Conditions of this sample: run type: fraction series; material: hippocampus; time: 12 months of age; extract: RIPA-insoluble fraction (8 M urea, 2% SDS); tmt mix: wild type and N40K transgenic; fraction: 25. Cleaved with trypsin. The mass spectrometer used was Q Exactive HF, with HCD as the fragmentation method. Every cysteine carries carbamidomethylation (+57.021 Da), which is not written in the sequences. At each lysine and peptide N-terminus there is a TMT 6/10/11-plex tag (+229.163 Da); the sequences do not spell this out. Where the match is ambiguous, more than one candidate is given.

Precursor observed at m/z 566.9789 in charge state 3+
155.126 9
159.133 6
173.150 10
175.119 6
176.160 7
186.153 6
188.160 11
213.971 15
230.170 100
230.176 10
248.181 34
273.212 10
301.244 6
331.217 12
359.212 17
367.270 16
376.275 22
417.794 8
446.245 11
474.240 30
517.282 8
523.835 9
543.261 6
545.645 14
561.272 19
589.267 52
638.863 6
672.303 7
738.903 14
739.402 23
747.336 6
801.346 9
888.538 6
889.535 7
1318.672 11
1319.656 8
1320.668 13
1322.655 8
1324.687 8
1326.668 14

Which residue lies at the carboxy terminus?
That is lysine (K).

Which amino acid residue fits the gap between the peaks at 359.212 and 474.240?
The interval measures 115.028 and matches aspartate (D), residue mass 115.027.

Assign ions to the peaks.
376.275 = y1 +K, 367.270 = y2++ +K, 417.794 = y3++ +T, 359.212 = b1 +E, 474.240 = b2 +D, 589.267 = b3 +D, 672.303 = b4-CH4SO, 801.346 = b5-CH4SO, 331.217 = a1, 446.245 = a2, 561.272 = a3, 545.645 = prec-CH4SO+++, 230.170 = intact tag

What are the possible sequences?
EDDM[Oxidation]ETKK
Est. probability: 0.99

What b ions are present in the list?
b1, b2 and b3.

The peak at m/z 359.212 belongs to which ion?
m/z 359.212 is assigned as b1, that is, the first residue (E), charge 1+.

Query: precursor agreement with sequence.
The theoretical m/z is 566.9778, which gives an error of +2.0 ppm.

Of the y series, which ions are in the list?
y1, y2 and y3.